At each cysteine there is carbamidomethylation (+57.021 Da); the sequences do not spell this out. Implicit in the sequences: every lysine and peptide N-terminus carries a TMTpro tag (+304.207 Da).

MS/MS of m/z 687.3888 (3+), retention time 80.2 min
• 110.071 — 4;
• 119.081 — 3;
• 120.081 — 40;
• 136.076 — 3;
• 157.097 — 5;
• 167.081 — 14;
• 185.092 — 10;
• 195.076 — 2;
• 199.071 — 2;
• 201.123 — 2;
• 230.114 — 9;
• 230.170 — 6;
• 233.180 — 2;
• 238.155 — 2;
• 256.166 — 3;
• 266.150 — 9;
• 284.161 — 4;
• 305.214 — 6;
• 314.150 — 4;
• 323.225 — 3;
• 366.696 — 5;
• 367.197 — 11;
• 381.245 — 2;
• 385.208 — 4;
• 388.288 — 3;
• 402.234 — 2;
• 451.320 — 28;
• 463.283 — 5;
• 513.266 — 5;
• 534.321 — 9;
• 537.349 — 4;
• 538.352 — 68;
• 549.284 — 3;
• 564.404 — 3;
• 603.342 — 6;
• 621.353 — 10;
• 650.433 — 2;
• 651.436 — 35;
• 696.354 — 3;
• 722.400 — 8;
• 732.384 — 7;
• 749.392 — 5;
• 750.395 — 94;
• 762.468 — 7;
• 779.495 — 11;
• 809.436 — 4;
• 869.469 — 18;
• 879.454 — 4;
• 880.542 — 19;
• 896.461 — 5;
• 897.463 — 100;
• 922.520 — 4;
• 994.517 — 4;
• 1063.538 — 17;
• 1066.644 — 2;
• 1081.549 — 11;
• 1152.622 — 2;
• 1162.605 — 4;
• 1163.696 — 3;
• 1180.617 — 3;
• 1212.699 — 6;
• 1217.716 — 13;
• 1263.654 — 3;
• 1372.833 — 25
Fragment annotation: 451.320 (y1+ +K); 538.352 (y2+ +S); 651.436 (y3+ +L); 779.495 (y4+ +Q); 880.542 (y5+ +T); 1066.644 (y7+ +SV); 1163.696 (y8+ +P); 463.283 (b2+ +GT); 534.321 (b3+ +A); 621.353 (b4+ +S); 750.395 (b5+ +E); 897.463 (b6+ +F); 994.517 (b7+ +P); 1081.549 (b8+ +S); 1180.617 (b9+ +V); 762.468 (y4-NH3+); 381.245 (y4-H2O++); 603.342 (b4-H2O+); 732.384 (b5-H2O+); 879.454 (b6-H2O+); 1063.538 (b8-H2O+); 1162.605 (b9-H2O+); 1263.654 (b10-H2O+); 722.400 (a5+); 869.469 (a6+); 1152.622 (a9+); 157.097 (internal-PS-CO); 167.081 (internal-PS-H2O); 185.092 (internal-PS); 201.123 (internal-VT); 230.114 (internal-TQ); 266.150 (internal-PSV-H2O); 284.161 (internal-PSV); 385.208 (internal-PSVT); 513.266 (internal-PSVTQ); 120.081 (imm F); 305.214 (intact tag)
Candidate sequences:
#1 GTASEFPSVTQLSK | 99%
Calculated monoisotopic mass: 2059.1447 Da
Intensity explained: 81%
Cleavages seen: 12 of 13

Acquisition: The sample material stems from Rattus norvegicus. Sample conditions: material: hippocampus; time: young adult (8 weeks old at start); tmt mix: ethanol gavage and water gavage rats; fraction: 6. Enzyme used for proteolysis: trypsin. Instrument | Q Exactive HF.